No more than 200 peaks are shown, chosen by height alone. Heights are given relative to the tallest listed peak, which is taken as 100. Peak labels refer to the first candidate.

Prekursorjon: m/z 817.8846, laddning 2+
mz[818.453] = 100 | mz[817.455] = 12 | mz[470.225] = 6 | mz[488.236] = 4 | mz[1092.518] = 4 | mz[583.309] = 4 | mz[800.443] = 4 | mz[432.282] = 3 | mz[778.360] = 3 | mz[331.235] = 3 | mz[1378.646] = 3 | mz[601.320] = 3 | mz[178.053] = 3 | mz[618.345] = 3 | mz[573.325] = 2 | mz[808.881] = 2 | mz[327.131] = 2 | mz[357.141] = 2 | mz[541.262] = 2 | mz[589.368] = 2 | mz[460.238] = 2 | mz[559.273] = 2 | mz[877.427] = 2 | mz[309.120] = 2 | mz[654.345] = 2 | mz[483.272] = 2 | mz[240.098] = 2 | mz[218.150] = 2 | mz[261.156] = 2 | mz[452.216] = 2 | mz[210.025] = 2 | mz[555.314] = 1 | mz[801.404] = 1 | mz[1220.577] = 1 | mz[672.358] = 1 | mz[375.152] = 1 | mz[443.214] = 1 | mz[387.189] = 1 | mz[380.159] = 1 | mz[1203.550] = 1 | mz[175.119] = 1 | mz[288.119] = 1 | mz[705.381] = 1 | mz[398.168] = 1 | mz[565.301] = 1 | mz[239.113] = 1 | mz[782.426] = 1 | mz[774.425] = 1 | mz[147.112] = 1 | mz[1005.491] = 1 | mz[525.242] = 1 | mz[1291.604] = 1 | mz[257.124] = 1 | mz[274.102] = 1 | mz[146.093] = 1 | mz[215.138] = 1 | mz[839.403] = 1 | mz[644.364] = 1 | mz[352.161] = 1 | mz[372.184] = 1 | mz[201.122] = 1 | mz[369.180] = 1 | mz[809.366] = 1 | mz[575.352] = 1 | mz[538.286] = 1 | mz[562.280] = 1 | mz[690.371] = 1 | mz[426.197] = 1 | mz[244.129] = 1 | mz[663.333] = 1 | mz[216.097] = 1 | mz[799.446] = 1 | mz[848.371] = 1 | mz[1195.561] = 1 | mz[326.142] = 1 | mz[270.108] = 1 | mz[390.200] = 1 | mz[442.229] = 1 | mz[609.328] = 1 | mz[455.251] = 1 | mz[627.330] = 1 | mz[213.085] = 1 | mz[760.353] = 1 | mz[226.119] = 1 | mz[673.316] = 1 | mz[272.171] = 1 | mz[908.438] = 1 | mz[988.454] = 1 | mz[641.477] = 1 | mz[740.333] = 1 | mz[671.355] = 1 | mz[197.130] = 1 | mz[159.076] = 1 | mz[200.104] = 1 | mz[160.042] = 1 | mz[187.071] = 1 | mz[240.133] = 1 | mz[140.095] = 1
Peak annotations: 147.11 is y1 +K, 261.16 is y2 +N, 390.20 is y3 +E, 562.28 is y5 +TA, 663.33 is y6 +T, 778.36 is y7 +S[Formyl], 877.43 is y8 +V, 1005.49 is y9 +Q, 1092.52 is y10 +S, 1220.58 is y11 +Q, 1291.60 is y12 +A, 1378.65 is y13 +S, 257.12 is b2 +QQ, 244.13 is y2-NH3, 372.18 is y3-H2O, 760.35 is y7-H2O, 988.45 is y9-NH3, 1203.55 is y11-NH3, 239.11 is b2-H2O, 240.10 is b2-NH3, 326.14 is b3-H2O, 327.13 is b3-NH3, 398.17 is b4-NH3, 525.24 is b5-H2O, 740.33 is b7-H2O, 839.40 is b8-H2O, 808.88 is precursor-H2O++, 809.37 is precursor-NH3++
Candidate peptides:
1. QQSAQSQVS[Formyl]TTAENK 70%
2. QQSAQSQVST[Formyl]TAENK 15%
Protein: RNA cytidine acetyltransferase (Nat10, Q8K224)
Location: 433-447
Neutral mass: 1633.755 Da

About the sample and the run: Sample organism: Mus musculus. Mouse spermatogonial stem cells were differentiated in vitro for 48 h by co-culture with testicular somatic cells, and lysates were used for pull-down with biotinylated histone H3 peptides. Unmodified H3, H3K9me2 and H3S10ph peptide baits (three replicates each) were compared to identify modification-specific binding proteins. Sample details: strain: EGFP-SSC cell line; material: spermatogonial stem cell lysate; treatment: H3K9me2 peptide bait; time: 48 h differentiation co-culture; extract: biotin-streptavidin peptide pull-down, on-bead digest. Cleavage enzyme: trypsin. The measurements were made on Orbitrap Fusion Lumos. Peaks come from MaxQuant's processed lists, in which most multiply charged fragments are given as 1+.